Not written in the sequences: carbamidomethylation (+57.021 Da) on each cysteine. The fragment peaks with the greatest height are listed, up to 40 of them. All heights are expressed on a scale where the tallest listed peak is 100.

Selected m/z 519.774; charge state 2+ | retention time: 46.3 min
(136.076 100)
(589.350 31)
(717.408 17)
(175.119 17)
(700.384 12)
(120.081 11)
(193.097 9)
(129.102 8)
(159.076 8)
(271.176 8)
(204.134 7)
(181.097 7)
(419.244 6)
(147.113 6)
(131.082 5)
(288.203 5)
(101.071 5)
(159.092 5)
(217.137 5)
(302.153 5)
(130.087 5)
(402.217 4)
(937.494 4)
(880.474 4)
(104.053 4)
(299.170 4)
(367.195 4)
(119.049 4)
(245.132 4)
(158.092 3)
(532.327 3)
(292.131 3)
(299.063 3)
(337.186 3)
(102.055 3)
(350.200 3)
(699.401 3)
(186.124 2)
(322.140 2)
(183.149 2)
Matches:
* TGYQGLMIR (confidence 99%)
Bonds covered: 8 of 8
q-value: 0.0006
Source protein: Fatty acid synthase (FASN1, B7Z001)
Species: Drosophila melanogaster
Observed mass: 1037.533 Da
Peak assignments:
(136.076 100) imm(Y)
(589.350 31) y5
(717.408 17) y6
(175.119 17) y1
(700.384 12) y6-NH3
(120.081 11) ?
(193.097 9) ?
(129.102 8) ?
(159.076 8) b2
(271.176 8) y2-NH3
(204.134 7) ?
(181.097 7) ?
(419.244 6) y3
(147.113 6) ?
(131.082 5) a2
(288.203 5) y2
(101.071 5) imm(Q)
(159.092 5) ?
(217.137 5) int(LM-CO)
(302.153 5) int(GLM)
(130.087 5) ?
(402.217 4) y3-NH3
(937.494 4) y8
(880.474 4) y7
(104.053 4) imm(M)
(299.170 4) int(QGL)
(367.195 4) ?
(119.049 4) ?
(245.132 4) int(LM)
(158.092 3) y1-NH3
(532.327 3) y4
(292.131 3) int(YQ)
(299.063 3) ?
(337.186 3) ?
(102.055 3) ?
(350.200 3) ?
(699.401 3) ?
(186.124 2) ?
(322.140 2) b3
(183.149 2) ?

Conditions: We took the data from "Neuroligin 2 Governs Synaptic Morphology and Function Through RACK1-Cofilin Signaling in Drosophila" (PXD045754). Sample origin: Drosophila melanogaster. The study asks how Drosophila Neuroligin 2 (DNlg2) controls F-actin assembly at the neuromuscular junction. Mass spectrometry was used to find DNlg2-interacting proteins. One experiment used GFP-Trap pull-down of EGFP-tagged DNlg2 against a GFP-only control. The other used GST pull-downs of the extracellular and intracellular DNlg2 fragments incubated with adult fly head lysate. Conditions of this sample: extract: affinity pull-down. Protease: trypsin. Tandem mass spectra were obtained on Q Exactive by means of HCD fragmentation.